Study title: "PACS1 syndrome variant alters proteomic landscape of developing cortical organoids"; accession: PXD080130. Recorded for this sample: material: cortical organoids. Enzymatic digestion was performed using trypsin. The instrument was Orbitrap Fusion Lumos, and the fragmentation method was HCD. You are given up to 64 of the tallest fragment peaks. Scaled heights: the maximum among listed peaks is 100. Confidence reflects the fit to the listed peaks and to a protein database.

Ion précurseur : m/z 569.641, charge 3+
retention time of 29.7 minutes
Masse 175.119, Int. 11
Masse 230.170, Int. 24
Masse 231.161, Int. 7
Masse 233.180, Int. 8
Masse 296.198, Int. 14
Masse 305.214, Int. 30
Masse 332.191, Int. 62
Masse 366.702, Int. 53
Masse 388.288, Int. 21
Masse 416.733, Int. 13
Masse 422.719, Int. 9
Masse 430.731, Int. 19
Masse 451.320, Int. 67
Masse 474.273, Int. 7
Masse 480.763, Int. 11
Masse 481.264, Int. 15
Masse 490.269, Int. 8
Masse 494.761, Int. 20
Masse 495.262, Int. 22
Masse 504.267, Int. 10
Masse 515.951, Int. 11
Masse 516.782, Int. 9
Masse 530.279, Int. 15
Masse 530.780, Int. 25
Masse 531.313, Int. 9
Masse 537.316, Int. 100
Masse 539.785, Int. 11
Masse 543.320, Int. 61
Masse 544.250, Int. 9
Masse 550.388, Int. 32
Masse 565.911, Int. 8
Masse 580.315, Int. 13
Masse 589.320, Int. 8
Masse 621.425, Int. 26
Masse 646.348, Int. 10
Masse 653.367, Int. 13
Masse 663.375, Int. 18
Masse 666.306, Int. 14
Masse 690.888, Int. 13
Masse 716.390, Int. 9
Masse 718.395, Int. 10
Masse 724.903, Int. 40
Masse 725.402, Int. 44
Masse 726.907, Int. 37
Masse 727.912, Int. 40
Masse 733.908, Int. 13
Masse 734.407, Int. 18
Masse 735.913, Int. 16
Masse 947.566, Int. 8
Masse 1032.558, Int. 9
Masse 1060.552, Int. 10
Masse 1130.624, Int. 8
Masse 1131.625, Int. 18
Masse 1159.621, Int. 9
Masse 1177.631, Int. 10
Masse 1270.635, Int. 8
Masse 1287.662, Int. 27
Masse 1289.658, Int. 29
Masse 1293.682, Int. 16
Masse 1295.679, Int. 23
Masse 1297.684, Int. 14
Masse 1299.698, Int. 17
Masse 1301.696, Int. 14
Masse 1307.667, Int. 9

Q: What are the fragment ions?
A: 451.320 is y1; 332.191 is b3 2+; 366.702 is b4-H3PO4 2+; 550.388 is y2; 305.214 is tag ion; 621.425 is y3; 495.262 is b6-H3PO4 2+ M+1; 494.761 is b6-H3PO4 2+; 430.731 is b5-H3PO4 2+; 663.375 is b3; 530.279 is b7-H3PO4 2+; 646.348 is b3-NH3; 231.161 is b1 2+

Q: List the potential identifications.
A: [+304.2071]-RSDS[+79.9663]QQAVK[+304.2071], confident, 99%